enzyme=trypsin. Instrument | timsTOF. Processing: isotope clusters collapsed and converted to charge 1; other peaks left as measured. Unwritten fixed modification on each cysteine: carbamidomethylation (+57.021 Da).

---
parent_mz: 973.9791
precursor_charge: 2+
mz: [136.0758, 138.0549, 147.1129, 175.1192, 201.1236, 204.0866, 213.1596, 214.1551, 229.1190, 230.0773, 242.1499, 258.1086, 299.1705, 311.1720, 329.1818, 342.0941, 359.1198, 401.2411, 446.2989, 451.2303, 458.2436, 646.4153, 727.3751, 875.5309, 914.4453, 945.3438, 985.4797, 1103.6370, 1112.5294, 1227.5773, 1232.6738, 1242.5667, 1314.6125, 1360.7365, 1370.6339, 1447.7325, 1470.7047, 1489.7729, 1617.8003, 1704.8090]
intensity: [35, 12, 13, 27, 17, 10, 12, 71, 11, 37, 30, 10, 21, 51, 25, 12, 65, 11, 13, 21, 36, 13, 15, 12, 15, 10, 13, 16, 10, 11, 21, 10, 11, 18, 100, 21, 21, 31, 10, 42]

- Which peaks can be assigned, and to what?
  147.11: y1
446.30: y4
646.42: y6
875.53: y8
1103.64: y10
1232.67: y11
1360.74: y12
1489.77: y13
230.08: b2
359.12: b3
342.09: b3-17
311.17: internal QSL-18
329.18: internal QSL
401.24: internal SLSL

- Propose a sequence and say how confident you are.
  DNEVEQEDLTQSLSLVK (confidence 99%)

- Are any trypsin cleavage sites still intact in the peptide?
  There are none.